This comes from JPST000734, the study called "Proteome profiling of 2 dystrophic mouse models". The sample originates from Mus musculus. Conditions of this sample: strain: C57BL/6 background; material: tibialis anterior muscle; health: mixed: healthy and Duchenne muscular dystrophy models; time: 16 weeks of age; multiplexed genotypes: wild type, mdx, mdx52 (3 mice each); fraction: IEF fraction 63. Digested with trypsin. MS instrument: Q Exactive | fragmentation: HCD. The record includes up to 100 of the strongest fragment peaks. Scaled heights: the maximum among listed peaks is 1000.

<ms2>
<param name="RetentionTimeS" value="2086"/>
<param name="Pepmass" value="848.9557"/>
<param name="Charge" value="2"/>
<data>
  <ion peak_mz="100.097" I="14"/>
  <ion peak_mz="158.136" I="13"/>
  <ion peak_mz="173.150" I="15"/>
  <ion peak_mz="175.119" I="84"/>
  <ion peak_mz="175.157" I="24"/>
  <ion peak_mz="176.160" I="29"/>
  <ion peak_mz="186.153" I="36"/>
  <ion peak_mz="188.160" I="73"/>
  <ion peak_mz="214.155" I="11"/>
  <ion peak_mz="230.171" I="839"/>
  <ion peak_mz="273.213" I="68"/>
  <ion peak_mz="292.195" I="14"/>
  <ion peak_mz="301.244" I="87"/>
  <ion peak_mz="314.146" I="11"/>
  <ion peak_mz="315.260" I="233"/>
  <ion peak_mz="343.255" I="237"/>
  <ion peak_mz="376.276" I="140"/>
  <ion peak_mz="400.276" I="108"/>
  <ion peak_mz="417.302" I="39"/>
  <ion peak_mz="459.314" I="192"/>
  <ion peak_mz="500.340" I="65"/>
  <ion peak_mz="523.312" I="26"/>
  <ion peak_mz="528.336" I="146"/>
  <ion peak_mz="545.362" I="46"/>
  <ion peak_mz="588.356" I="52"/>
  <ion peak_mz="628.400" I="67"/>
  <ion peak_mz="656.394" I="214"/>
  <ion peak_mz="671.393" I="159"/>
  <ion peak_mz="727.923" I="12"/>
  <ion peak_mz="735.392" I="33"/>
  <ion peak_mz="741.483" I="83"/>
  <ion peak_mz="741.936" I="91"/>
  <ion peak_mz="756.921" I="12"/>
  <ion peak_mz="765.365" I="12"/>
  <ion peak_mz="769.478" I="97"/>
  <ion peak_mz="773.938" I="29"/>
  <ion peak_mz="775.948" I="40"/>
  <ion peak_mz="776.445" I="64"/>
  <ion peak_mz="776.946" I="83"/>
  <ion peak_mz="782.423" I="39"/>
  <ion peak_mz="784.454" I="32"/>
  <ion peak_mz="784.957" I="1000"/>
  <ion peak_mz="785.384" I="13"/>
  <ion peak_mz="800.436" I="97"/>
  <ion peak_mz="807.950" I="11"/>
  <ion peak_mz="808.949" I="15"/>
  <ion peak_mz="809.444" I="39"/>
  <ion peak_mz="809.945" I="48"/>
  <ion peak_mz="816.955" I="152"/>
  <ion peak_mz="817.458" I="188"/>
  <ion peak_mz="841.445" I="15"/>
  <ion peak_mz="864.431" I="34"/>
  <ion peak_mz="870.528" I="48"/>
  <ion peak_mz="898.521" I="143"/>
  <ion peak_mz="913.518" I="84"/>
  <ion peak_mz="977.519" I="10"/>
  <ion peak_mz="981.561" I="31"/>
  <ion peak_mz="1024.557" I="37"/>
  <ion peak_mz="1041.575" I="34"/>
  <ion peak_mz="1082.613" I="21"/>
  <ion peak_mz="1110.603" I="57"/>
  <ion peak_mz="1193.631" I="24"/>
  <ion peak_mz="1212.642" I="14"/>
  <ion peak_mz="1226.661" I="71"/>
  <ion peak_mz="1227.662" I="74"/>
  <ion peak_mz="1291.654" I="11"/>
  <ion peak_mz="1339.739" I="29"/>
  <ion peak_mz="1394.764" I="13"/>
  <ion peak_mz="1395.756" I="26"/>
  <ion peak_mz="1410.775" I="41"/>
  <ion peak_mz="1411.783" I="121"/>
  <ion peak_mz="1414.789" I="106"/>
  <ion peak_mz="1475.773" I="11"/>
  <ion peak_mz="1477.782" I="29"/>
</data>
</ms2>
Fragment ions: y1 +K(tmt) at 376.276, y2 +M(ox) at 523.312, b1 +(tmt)-I at 343.255, b2 +G at 400.276, b3 +Q at 528.336, b4 +Q at 656.394, b5 +I at 769.478, b6 +E at 898.521, y2-CH4SO at 459.314, y3-CH4SO at 588.356, y4-CH4SO at 735.392, y5-CH4SO at 864.431, y6-CH4SO at 977.519, b7-CH4SO at 981.561, b8-CH4SO at 1110.603, a1 at 315.260, a3 at 500.340, a4 at 628.400, a5 at 741.483, a6 at 870.528, precursor-CH4SO²⁺ at 816.955, internal GQQ at 314.146, cleaved tag at 230.171, precursor-CH4SO²⁺+i at 817.458
Best hit: (tmt)-IGQQIEM(ox)EM(ox)K(tmt) (confident, 99%)
Modifications: a TMT 6/10/11-plex tag on the N-terminus, oxidation on M7, oxidation on M9 and a TMT 6/10/11-plex tag on K10
Monoisotopic mass: 1695.8941 Da
Error: +1.6 ppm
Intensity explained: 51%
Bonds covered: 8 of 9
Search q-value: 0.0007
Protein: Titin (Ttn, A2ASS6)
Species: Mus musculus
Observed mass: 1695.897 Da
Residues whose order the peaks leave open: M7-E8